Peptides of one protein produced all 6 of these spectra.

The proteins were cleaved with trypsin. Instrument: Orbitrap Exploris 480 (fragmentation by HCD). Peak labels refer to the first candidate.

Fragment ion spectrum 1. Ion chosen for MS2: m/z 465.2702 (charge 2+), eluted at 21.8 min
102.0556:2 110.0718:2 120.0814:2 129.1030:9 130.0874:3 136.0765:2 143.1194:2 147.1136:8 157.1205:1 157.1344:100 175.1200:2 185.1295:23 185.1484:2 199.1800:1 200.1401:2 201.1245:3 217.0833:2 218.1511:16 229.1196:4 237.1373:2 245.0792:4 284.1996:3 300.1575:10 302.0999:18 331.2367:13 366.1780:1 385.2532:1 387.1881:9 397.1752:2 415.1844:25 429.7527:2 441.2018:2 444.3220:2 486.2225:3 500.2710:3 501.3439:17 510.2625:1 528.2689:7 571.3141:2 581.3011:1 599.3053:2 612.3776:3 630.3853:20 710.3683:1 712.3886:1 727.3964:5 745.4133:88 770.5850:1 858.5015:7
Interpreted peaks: 147.1136 = y1, 218.1511 = y2, 331.2367 = y3, 444.3220 = y4, 501.3439 = y5, 630.3853 = y6, 745.4133 = y7, 858.5015 = y8, 429.7527 = y8++, 185.1295 = b2, 300.1575 = b3, 486.2225 = b5, 599.3053 = b6, 712.3886 = b7, 129.1030 = y1-H2O, 130.0874 = y1-NH3, 200.1401 = y2-H2O, 201.1245 = y2-NH3, 612.3776 = y6-H2O, 727.3964 = y7-H2O, 581.3011 = b6-H2O, 157.1344 = a2, 571.3141 = a6, 217.0833 = DE-CO internal, 229.1196 = LD internal, 245.0792 = DE internal, 284.1996 = GLI internal, 302.0999 = DEG internal, 415.1844 = LDEG internal, 102.0556 = immonium E
Sequence: ALDEGLIAK, very high

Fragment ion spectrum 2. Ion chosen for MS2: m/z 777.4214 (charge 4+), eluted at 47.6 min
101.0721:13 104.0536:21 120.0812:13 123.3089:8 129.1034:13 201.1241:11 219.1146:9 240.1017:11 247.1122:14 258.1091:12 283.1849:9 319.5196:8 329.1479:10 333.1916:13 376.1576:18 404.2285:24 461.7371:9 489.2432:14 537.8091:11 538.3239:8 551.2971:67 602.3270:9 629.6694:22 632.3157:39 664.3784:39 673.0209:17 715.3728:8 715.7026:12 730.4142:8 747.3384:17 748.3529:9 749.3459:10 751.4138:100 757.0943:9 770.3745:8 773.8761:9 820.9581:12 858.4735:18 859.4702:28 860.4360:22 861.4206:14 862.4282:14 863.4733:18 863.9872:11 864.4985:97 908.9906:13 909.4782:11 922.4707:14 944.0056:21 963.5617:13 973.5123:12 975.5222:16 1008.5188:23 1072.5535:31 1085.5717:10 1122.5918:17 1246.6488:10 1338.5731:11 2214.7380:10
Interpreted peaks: 333.1916 = y3, 404.2285 = y4, 551.2971 = y5, 664.3784 = y6, 751.4138 = y7, 864.4985 = y8, 963.5617 = y9, 247.1122 = b2, 376.1576 = b3, 489.2432 = b4, 602.3270 = b5, 730.4142 = b6, 858.4735 = b7, 1246.6488 = b10, 944.0056 = b16++, 629.6694 = b16+++, 1008.5188 = b17++, 1072.5535 = b18++, 715.3728 = b18+++, 537.8091 = y10-NH3++, 538.3239 = b5-CH4SO, 219.1146 = a2, 201.1241 = IS internal, 258.1091 = EQ internal, 329.1479 = AEQ internal, 101.0721 = immonium Q, 104.0536 = immonium M, 120.0812 = immonium F, 715.7026 = b18+++ isotope
Sequence: M(ox)VELLKQPQYKPMNVAEQVISLFAGTR, very high

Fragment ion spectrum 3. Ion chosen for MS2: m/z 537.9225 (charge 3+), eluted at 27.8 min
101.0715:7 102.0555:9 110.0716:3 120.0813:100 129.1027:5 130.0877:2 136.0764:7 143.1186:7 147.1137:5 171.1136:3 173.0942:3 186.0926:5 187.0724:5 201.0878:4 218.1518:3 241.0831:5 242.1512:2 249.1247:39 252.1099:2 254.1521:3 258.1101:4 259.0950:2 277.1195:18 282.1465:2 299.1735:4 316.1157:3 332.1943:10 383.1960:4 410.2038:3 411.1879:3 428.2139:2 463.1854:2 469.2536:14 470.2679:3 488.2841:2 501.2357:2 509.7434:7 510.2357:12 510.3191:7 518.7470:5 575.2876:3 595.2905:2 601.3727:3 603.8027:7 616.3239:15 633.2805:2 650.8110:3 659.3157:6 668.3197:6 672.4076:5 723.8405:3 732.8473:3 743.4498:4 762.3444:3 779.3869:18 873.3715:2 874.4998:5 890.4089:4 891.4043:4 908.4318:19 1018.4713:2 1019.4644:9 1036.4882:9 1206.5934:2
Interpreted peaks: 147.1137 = y1, 218.1518 = y2, 332.1943 = y3, 469.2536 = y4, 616.3239 = y5, 779.3869 = y6, 908.4318 = y7, 1036.4882 = y8, 518.7470 = y8++, 575.2876 = y9++, 1206.5934 = y10, 603.8027 = y10++, 668.3197 = y11++, 732.8473 = y12++, 277.1195 = b2, 463.1854 = b4, 129.1027 = y1-H2O, 130.0877 = y1-NH3, 890.4089 = y7-H2O, 891.4043 = y7-NH3, 1018.4713 = y8-H2O, 1019.4644 = y8-NH3, 509.7434 = y8-H2O++, 510.2357 = y8-NH3++, 595.2905 = y10-NH3++, 659.3157 = y11-H2O++, 723.8405 = y12-H2O++, 249.1247 = a2, 143.1186 = GL-CO internal, 171.1136 = GL internal, 187.0724 = EG internal, 241.0831 = EE-H2O internal, 242.1512 = LQ internal, 252.1099 = HN internal, 258.1101 = QE internal, 259.0950 = EE internal, 299.1735 = GLQ internal, 316.1157 = EEG internal, 428.2139 = EGLQ internal, 101.0715 = immonium Q, 102.0555 = immonium E, 110.0716 = immonium H, 120.0813 = immonium F, 136.0764 = immonium Y
Sequence: FEEGLQEYFHNAK, very high

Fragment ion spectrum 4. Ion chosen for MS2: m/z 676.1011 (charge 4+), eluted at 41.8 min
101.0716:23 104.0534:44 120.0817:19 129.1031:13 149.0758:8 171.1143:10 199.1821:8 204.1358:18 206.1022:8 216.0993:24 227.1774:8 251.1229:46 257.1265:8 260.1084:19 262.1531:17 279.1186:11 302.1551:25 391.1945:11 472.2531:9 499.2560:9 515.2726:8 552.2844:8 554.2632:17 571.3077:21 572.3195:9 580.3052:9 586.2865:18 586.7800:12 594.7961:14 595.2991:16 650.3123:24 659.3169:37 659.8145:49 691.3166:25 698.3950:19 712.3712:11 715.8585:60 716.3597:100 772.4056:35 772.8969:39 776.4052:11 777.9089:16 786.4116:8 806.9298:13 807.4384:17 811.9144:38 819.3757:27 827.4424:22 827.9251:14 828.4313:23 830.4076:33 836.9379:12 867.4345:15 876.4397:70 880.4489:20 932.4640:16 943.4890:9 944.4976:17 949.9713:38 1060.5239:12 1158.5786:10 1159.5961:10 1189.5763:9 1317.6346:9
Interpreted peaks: 262.1531 = y2, 391.1945 = y3, 554.2632 = y4, 691.3166 = y5, 819.3757 = y6, 932.4640 = y7, 1060.5239 = y8, 594.7961 = y9++, 1317.6346 = y10, 659.3169 = y10++, 715.8585 = y11++, 772.4056 = y12++, 515.2726 = y12+++, 260.1084 = b2, 572.3195 = b5, 830.4076 = b7, 943.4890 = b8, 472.2531 = b8++, 1158.5786 = b10, 586.2865 = y9-NH3++, 650.3123 = y10-H2O++, 827.4424 = y13-H2O++, 827.9251 = y13-NH3++, 876.4397 = b15-H2O++, 199.1821 = II-CO internal, 216.0993 = SQ internal, 227.1774 = II internal, 257.1265 = QQ internal, 499.2560 = IEQQ internal, 101.0716 = immonium Q, 104.0534 = immonium M, 595.2991 = y9++ isotope, 659.8145 = y10++ isotope, 716.3597 = y11++ isotope, 828.4313 = y13-NH3++ isotope
Sequence: MQIKAEEISQIIEQQIQHYESR, very high

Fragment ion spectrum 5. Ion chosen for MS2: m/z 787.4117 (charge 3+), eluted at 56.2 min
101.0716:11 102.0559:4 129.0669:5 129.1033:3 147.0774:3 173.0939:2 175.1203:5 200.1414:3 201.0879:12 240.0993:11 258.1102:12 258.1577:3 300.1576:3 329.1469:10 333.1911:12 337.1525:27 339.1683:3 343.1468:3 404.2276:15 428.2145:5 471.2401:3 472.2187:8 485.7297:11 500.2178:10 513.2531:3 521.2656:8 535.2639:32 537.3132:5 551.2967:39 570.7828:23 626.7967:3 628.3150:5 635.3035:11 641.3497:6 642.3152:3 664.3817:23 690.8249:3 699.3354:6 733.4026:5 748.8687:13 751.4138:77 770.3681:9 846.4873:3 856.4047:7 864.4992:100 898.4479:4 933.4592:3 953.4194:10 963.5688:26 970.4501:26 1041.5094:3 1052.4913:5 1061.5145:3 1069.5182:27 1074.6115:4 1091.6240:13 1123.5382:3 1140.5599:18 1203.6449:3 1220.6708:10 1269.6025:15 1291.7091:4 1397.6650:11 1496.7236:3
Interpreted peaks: 175.1203 = y1, 333.1911 = y3, 404.2276 = y4, 551.2967 = y5, 664.3817 = y6, 751.4138 = y7, 864.4992 = y8, 963.5688 = y9, 1091.6240 = y10, 1220.6708 = y11, 1291.7091 = y12, 337.1525 = b3, 500.2178 = b4, 628.3150 = b5, 856.4047 = b7, 970.4501 = b8, 485.7297 = b8++, 1069.5182 = b9, 535.2639 = b9++, 1140.5599 = b10, 570.7828 = b10++, 1269.6025 = b11, 635.3035 = b11++, 1397.6650 = b12, 699.3354 = b12++, 1496.7236 = b13, 748.8687 = b13++, 258.1577 = y2-H2O, 733.4026 = y7-H2O, 846.4873 = y8-H2O, 537.3132 = y10-H2O++, 1203.6449 = y11-NH3, 953.4194 = b8-NH3, 1052.4913 = b9-NH3, 1123.5382 = b10-NH3, 626.7967 = b11-NH3++, 690.8249 = b12-NH3++, 472.2187 = a4, 129.0669 = AG internal, 173.0939 = AE-CO internal, 201.0879 = AE internal, 240.0993 = EQ-H2O internal, 258.1102 = EQ internal, 300.1576 = VAE internal, 329.1469 = AEQ internal, 343.1468 = PMN internal, 428.2145 = VAEQ internal, 471.2401 = KPMN internal, 513.2531 = PMNVA internal, 101.0716 = immonium Q, 102.0559 = immonium E
Sequence: (pyro)-QPQYKPMNVAEQVISLFAGTR, very high

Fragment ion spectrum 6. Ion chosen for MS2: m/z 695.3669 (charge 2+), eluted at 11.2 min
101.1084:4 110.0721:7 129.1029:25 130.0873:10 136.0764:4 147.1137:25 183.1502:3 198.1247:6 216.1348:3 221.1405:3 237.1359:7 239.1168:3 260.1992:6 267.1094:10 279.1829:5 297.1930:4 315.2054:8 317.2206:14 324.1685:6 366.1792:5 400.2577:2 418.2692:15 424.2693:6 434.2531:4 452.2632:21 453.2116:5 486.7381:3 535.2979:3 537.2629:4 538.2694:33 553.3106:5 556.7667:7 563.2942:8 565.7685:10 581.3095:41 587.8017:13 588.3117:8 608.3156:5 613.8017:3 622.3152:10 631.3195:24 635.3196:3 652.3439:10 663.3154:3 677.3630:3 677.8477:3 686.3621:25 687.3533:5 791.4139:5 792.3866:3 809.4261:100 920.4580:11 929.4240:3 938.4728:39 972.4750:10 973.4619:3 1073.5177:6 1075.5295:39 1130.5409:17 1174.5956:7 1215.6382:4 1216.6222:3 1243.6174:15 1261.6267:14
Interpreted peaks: 147.1137 = y1, 260.1992 = y2, 317.2206 = y3, 418.2692 = y4, 809.4261 = y7, 938.4728 = y8, 1075.5295 = y9, 538.2694 = y9++, 1174.5956 = y10, 587.8017 = y10++, 1261.6267 = y11, 631.3195 = y11++, 216.1348 = b2, 315.2054 = b3, 452.2632 = b4, 581.3095 = b5, 972.4750 = b8, 486.7381 = b8++, 1073.5177 = b9, 537.2629 = b9++, 1130.5409 = b10, 565.7685 = b10++, 1243.6174 = b11, 622.3152 = b11++, 129.1029 = y1-H2O, 130.0873 = y1-NH3, 400.2577 = y4-H2O, 791.4139 = y7-H2O, 920.4580 = y8-H2O, 198.1247 = b2-H2O, 297.1930 = b3-H2O, 434.2531 = b4-H2O, 563.2942 = b5-H2O, 792.3866 = b7-NH3, 556.7667 = b10-H2O++, 613.8017 = b11-NH3++, 101.1084 = a1, 424.2693 = a4, 553.3106 = a5, 686.3621 = parent-H2O++, 237.1359 = VH internal, 239.1168 = HE-CO internal, 267.1094 = HE internal, 324.1685 = SVH internal, 366.1792 = VHE internal, 453.2116 = SVHE internal, 110.0721 = immonium H, 136.0764 = immonium Y
Sequence: KSVHEPMYTGLK, very high

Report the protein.
ATP synthase subunit alpha (atpA, A0A4P6HP40, Solidesulfovibrio carbinolicus).

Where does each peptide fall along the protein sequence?
MQIKAEEISQIIEQQIQHYESR (1-22), KSVHEPMYTGLK (140-151), MVELLKQPQYKPMNVAEQVISLFAGTR (416-442), QPQYKPMNVAEQVISLFAGTR (422-442), FEEGLQEYFHNAK (456-468), ALDEGLIAK (480-488).

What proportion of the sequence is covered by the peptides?
covered=83; length=502 residues; coverage=17%